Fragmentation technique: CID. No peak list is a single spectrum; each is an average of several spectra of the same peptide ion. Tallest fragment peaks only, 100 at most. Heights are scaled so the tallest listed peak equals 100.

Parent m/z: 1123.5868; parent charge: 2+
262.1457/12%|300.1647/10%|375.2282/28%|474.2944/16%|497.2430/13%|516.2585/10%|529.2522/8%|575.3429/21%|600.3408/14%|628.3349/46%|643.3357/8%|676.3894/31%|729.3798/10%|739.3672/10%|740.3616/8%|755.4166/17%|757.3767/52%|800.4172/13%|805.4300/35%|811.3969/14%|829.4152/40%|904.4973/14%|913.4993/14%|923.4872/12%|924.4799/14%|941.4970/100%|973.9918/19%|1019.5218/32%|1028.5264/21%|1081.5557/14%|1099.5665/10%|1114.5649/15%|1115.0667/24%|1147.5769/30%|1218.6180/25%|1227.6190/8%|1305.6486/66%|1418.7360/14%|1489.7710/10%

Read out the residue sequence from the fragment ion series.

Given a precursor m/z of 1123.5868 and a charge of 2+, the neutral mass equals 2245.159 Da.

y fragments, read from the C-terminus, starting with one water and one proton (19.018):
y2 262.1457: +243.1279 = a gap (could be D + K, or R + S, in either order)
y3 375.2282: +113.0825 = L/I
y4 474.2944: +99.0662 = V
y5 575.3429: +101.0485 = T
y6 676.3894: +101.0465 = T
y7 805.4300: +129.0406 = E
y8 904.4973: +99.0673 = V
y9 1019.5218: +115.0245 = D
y10 1147.5769: +128.0551 = Q
y11 1218.6180: +71.0411 = A
y12 1305.6486: +87.0306 = S
y13 1418.7360: +113.0874 = L/I
y14 1489.7710: +71.0350 = A
From the final y ion to the full peptide (MH+): 756.40 = a gap, not read here

Reading the b ions from the N-terminus, with a proton (1.007) as the start:
b2 300.1647: +299.1574 = a gap (could be L/I + W, in either order)
b? 628.3349: +328.1702 = a gap, not read here
b? 757.3767: +129.0418 = E
b? 941.4970: +184.1203 = a gap (could be A + L/I, in either order)
b? 1028.5264: +87.0294 = S
b? 1099.5665: +71.0401 = A
b? 1227.6190: +128.0525 = Q

That gives <gap 299.1574><gap 328.1702>EALSAQDVETTVL<gap 243.1279>; these steps do not settle the rest. L stands for leucine or isoleucine, which have the same mass.

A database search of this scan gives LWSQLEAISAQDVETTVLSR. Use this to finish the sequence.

299.1574 Da is LW, whose residues add up to 299.163.
328.1702 Da is SQL, whose residues add up to 328.175.
243.1279 Da is SR, whose residues add up to 243.133.
The whole peptide comes to 2245.159 Da, against 2245.159 measured.

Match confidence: 0.99
Identified fragments: 262.1457 -> y2 | 375.2282 -> y3 | 474.2944 -> y4 | 575.3429 -> y5 | 676.3894 -> y6 | 805.4300 -> y7 | 904.4973 -> y8 | 1019.5218 -> y9 | 1147.5769 -> y10 | 1218.6180 -> y11 | 1305.6486 -> y12 | 1418.7360 -> y13 | 1489.7710 -> y14 | 973.9918 -> y18^2 | 300.1647 -> b2 | 628.3349 -> b5 | 757.3767 -> b6 | 941.4970 -> b8 | 1028.5264 -> b9 | 1099.5665 -> b10 | 1227.6190 -> b11 | 497.2430 -> b4-H2O | 739.3672 -> b6-H2O | 923.4872 -> b8-H2O | 924.4799 -> b8-NH3 | 1081.5557 -> b10-H2O | 600.3408 -> a5 | 729.3798 -> a6 | 913.4993 -> a8 | 1114.5649 -> prec-H2O^2 | 1115.0667 -> prec-NH3^2 | 740.3616 -> b6-H2O 13C